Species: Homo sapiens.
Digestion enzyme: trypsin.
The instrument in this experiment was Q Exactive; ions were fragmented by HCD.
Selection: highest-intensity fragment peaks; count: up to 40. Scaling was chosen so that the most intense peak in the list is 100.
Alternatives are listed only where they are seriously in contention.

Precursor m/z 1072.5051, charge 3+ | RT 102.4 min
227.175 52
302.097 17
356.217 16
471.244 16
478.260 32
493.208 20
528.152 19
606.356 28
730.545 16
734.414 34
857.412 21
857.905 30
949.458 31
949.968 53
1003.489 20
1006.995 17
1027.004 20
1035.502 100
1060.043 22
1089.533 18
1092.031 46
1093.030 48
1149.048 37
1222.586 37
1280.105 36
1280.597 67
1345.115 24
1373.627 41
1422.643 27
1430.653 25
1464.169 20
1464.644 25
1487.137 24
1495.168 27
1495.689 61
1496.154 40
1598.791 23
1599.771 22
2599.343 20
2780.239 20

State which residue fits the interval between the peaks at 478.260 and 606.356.
For a gap of 128.096, the match is lysine (K), with residue mass 128.095.

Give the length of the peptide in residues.
29 amino acid residues.

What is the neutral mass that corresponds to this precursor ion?
In daltons, 3214.493, from (m/z − 1.00728) × 3.

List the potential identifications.
  LLEDGEDFNLGDALDSSNSM[Oxidation]QTIQKTTTR 0.99

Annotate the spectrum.
227.175  b2
302.097  internal-EDG
356.217  b3
471.244  b4
478.260  y4
606.356  y5
734.414  y6
857.412  y15++
949.458  y17++
949.968  y17++ 13C
1003.489  y19-CH4SO++
1006.995  y18++
1035.502  y19++
1092.031  y20++
1149.048  y21++
1222.586  y22++
1280.105  y23++
1280.597  y23++ 13C
1430.653  y26++
1495.168  y27++
1598.791  y14

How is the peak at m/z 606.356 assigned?
The m/z 606.356 peak is y5, meaning the last 5 residues (KTTTR), charge 1+.

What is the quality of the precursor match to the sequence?
From the calculated m/z, 1072.5051, an error of 0.0 ppm follows.

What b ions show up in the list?
b2, b3 and b4.

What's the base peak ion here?
The signal at m/z 1035.502 corresponds to y19++, namely the last 19 residues (GDALDSSNSMQTIQKTTTR), charge 2+.